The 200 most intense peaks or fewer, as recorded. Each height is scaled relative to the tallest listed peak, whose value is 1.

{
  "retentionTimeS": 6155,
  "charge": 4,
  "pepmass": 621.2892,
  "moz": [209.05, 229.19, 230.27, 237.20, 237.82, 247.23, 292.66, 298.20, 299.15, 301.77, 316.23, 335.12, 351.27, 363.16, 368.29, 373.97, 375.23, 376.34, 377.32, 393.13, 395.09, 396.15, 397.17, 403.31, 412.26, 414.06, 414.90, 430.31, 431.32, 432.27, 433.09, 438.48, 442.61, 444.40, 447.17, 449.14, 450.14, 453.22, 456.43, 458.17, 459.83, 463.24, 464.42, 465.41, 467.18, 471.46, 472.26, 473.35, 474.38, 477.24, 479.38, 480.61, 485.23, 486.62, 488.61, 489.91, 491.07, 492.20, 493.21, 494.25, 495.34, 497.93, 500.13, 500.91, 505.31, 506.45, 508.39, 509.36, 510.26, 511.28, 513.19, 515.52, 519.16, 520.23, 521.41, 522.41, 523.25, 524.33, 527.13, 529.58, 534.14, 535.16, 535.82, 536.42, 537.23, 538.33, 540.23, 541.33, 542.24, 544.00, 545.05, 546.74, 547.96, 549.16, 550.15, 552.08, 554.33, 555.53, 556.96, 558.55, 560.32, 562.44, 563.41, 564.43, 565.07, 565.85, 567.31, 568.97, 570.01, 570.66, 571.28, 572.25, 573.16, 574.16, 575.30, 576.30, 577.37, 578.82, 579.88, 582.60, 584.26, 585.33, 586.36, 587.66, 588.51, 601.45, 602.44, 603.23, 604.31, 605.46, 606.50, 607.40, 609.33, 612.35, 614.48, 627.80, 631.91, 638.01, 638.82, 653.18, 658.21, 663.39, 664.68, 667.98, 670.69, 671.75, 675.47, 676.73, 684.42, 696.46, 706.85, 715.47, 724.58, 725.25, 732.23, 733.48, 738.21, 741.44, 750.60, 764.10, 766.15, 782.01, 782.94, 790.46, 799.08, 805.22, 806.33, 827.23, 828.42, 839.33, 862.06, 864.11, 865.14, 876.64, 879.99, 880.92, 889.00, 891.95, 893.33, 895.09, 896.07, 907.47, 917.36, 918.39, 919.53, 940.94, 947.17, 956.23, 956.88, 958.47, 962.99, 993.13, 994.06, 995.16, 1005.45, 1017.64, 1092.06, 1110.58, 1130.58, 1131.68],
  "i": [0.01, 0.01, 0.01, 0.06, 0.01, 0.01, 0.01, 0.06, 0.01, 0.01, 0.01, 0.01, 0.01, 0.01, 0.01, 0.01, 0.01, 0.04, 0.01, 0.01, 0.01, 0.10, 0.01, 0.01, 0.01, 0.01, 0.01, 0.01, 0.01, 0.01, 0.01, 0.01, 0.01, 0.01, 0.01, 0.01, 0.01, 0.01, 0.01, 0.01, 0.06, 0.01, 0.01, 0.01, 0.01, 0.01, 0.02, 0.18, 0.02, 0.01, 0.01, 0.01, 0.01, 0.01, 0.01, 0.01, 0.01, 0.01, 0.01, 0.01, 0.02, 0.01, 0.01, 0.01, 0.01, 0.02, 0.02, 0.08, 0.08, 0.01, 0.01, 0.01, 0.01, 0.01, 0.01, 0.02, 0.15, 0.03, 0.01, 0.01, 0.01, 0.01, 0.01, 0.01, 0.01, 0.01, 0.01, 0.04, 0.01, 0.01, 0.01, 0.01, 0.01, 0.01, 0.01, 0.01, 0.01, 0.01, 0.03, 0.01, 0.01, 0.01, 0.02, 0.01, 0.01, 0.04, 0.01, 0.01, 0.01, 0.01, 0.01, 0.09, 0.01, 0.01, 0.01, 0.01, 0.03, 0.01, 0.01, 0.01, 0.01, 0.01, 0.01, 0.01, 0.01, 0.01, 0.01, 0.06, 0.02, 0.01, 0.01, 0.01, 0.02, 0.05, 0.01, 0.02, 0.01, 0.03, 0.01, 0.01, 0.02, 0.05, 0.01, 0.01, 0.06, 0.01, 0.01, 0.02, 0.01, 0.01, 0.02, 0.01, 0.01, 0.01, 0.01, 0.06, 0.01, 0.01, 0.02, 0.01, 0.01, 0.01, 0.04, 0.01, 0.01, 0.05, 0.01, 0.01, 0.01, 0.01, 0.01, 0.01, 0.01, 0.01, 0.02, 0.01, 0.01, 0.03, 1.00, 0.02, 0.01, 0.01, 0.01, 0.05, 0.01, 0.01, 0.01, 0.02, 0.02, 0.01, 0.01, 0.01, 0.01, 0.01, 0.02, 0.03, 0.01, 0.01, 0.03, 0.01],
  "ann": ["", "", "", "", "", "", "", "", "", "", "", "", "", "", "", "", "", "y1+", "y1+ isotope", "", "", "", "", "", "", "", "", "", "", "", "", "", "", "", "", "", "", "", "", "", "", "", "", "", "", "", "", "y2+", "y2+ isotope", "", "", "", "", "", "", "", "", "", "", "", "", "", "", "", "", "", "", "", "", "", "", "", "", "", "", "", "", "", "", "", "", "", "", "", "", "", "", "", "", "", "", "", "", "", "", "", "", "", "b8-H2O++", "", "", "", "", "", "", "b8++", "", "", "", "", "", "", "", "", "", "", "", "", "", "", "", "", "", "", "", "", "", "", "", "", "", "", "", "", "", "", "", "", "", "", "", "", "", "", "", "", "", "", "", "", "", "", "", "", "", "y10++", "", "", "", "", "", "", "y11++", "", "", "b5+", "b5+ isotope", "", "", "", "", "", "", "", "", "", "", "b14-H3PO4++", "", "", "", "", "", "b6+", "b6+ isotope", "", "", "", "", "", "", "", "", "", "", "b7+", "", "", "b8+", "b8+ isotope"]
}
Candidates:
#1 [+229.1629]-LEDAFIVIS[+79.9663]DS[+79.9663]DGEEPK[+229.1629] (high)
Chemical formula: C97[13C]8H168N20[15N]2O42P2
Calculated monoisotopic mass: 2481.1371 Da
Matched intensity: 17%
Backbone bonds with an ion: 6 of 16
Protein: BRCA1-A complex subunit RAP80 (UIMC1, Q96RL1)
Protein positions: 36-52
Organism: Homo sapiens

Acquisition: The sample originates from Homo sapiens. Nuclear/cytosolic fractionation; LysC/trypsin digestion, TMT labelling and pooling, Fe-NTA phosphopeptide enrichment, high-pH reversed-phase fractionation (6 fractions); nanoLC on Accucore150 C18, Orbitrap Fusion Lumos, SPS-MS3 TMT. Experimental condition: strain: HEK293T; material: cells; extract: phosphopeptide enrichment (Fe-NTA); fraction: 4. Peptides were produced with trypsin as the protease. How were the spectra acquired? On Orbitrap Fusion Lumos, using CID. Low-resolution MS/MS; allow 0.5 m/z on fragment masses.